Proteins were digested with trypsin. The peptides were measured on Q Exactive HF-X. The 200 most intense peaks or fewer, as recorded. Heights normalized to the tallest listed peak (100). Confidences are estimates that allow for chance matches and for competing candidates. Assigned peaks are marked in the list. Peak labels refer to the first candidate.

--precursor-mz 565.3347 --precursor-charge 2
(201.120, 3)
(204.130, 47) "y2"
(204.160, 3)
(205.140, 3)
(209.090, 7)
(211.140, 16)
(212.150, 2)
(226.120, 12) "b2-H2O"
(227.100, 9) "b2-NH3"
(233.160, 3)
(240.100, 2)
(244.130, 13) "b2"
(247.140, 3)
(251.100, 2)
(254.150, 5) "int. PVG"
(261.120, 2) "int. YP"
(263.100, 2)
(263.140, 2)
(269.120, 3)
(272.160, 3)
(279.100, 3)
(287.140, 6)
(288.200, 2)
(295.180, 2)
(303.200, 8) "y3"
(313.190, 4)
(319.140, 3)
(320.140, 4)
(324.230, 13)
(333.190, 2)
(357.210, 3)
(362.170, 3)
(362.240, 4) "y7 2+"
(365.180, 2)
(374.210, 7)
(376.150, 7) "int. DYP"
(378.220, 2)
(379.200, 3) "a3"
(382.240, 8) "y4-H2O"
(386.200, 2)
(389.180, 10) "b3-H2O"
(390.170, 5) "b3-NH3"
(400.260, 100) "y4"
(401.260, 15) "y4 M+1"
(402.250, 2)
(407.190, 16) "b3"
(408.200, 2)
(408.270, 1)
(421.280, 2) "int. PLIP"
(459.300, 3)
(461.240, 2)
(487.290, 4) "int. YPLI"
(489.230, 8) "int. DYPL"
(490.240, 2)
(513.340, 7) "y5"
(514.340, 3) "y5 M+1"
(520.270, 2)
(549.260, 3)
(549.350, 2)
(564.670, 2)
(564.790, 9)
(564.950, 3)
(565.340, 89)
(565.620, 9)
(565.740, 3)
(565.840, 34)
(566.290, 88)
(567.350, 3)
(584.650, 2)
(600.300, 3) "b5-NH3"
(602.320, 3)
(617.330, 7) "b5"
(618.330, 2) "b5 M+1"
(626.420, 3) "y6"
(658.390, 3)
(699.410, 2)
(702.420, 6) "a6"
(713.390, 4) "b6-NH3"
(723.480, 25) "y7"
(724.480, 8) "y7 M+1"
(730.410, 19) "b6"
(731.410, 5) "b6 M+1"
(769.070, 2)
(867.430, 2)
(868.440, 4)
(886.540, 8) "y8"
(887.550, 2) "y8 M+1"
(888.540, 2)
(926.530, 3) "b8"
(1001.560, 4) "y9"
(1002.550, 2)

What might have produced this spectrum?
KDYPLIPVGK 99%

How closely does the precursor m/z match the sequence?
theoretical_mz=565.3344; error=+0.5 ppm.

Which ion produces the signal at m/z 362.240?
The ion y7 2+ gives the peak at m/z 362.240; it corresponds to the last 7 residues (PLIPVGK), charge 2+.

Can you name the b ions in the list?
b2, b3, b5, b6 and b8.

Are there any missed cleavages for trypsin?
The peptide has 1, after K1.